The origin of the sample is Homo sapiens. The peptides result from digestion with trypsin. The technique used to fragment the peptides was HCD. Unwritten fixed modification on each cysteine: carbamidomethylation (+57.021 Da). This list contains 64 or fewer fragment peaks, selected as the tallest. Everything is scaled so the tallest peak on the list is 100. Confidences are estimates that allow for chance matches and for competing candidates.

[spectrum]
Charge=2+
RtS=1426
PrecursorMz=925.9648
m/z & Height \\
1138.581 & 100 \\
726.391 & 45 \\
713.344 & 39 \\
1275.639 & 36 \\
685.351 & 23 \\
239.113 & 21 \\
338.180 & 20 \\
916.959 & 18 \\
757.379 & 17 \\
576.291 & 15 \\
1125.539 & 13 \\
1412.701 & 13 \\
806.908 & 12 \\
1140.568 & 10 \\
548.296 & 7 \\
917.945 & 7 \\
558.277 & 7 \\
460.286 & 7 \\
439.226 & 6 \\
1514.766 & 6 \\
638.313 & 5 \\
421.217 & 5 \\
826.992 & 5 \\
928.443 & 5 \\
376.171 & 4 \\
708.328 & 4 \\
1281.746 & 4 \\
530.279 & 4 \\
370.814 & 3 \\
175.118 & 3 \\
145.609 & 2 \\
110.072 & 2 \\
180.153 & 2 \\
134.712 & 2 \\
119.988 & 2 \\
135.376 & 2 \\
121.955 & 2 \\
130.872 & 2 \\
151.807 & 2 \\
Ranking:
  THVTHHPLSDHEATLR (confidence 50%)
  THVTHHPISDHEATLR (confidence 50%)
These differ only by I and L, which have the same mass.
Neutral mass: 1849.915 Da
What each peak is for the leading candidate: 175.118: y1; 460.286: y4; 726.391: y6; 928.443: y8; 1138.581: y10; 1275.639: y11; 1412.701: y12; 757.379: y13 2+; 806.908: y14 2+; 239.113: b2; 338.180: b3; 439.226: b4; 576.291: b5; 713.344: b6; 1125.539: b10; 421.217: b4-H2O; 558.277: b5-H2O; 548.296: a5; 685.351: a6; 916.959: p-H2O 2+; 376.171: THH internal; 110.072: imm. H